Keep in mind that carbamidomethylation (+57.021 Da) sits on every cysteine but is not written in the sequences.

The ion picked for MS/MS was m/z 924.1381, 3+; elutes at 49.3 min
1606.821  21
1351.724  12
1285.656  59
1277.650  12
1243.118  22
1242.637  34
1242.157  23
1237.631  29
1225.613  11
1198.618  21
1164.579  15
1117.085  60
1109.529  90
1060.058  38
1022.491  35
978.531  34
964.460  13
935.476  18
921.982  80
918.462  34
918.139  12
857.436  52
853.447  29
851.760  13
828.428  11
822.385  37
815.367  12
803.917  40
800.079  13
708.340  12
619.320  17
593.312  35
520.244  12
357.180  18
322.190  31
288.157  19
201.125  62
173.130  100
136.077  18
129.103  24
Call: SLSSYNYIHVGAQLKSSINDAAEFR 99%
Modified residues: none
Calculated mass: 2769.3722 Da
Protein's organism: Homo sapiens
Residues whose order the peaks leave open: S1-L2, G11-L14, A21-E23, F24-R25
Labelled peaks: a2 at 173.130, y10 at 1109.529, y17(2+) at 921.982, b2 at 201.125, y20(2+) at 1117.085, y23(2+) at 1285.656, y23(3+) at 857.436, y15(2+) at 803.917, y19(2+) at 1060.058, y7 at 822.385, y5 at 593.312, y9 at 1022.491, b17(2+) at 918.462, y18(2+) at 978.531, y2 at 322.190, y16(2+) at 853.447, y11 at 1237.631, y15 at 1606.821, y21(2+) at 1198.618, b3 at 288.157, b4-H2O at 357.180, imm(Y) at 136.077, y8 at 935.476, y11(2+) at 619.320, b10 at 1164.579, p-H2O(3+) at 918.139, y6 at 708.340, b7 at 815.367, b5-H2O at 520.244, y22(3+) at 828.428

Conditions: This sample is of Homo sapiens origin. Cleavage enzyme: trypsin. Fragment ions were generated by HCD.